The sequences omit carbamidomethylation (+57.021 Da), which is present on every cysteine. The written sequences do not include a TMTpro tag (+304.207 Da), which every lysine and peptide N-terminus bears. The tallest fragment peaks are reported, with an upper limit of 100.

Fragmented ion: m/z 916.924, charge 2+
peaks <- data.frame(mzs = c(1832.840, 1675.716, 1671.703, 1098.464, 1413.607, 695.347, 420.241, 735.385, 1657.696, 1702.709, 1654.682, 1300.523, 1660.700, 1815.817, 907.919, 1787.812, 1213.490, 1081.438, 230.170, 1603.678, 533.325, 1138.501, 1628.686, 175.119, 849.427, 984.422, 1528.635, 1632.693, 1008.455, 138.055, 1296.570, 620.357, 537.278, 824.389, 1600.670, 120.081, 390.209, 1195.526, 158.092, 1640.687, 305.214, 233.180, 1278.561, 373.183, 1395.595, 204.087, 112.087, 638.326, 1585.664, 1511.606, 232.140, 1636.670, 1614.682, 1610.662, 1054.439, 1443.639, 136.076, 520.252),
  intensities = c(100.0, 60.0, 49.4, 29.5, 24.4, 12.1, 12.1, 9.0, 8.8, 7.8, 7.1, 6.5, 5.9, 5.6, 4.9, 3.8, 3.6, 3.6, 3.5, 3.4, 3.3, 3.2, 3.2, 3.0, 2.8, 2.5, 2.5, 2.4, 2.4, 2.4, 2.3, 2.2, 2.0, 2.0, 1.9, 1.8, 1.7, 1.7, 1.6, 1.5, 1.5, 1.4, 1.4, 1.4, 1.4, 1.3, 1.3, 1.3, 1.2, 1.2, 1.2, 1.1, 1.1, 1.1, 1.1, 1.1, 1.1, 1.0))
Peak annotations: 112.09 is immonium R-NH3 | 120.08 is immonium F | 158.09 is y1-NH3 | 175.12 is y1 | 232.14 is y2 | 305.21 is tag ion | 373.18 is y4-NH3 | 390.21 is y4 | 420.24 is b1 | 520.25 is y5-NH3 | 533.33 is b2 | 537.28 is y5 | 620.36 is b3 | 638.33 is y6 | 695.35 is y7 | 735.39 is b4 | 824.39 is y8 | 849.43 is b5 | 907.92 is prec-H2O++ | 984.42 is y9 | 1081.44 is y10-NH3 | 1098.46 is y10 | 1138.50 is b7 | 1195.53 is b8 | 1213.49 is y11 | 1278.56 is b9-H2O | 1296.57 is b9 | 1300.52 is y12 | 1395.60 is y13-H2O | 1413.61 is y13 | 1443.64 is b10 | 1832.84 is prec
Proposed sequence: DLSDNCEGTFGTGR
Conf.: 99%
PTMs: only the fixed ones | Explained intensity: 58% | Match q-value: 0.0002

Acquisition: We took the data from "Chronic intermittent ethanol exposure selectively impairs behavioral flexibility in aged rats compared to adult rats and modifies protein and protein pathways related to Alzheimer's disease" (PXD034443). The sample under study is from Rattus norvegicus. The sample: material: hippocampus; time: young adult (8 weeks old at start); tmt mix: ethanol gavage and water gavage rats; fraction: 11. The digest was prepared with trypsin. These spectra were measured on Q Exactive HF.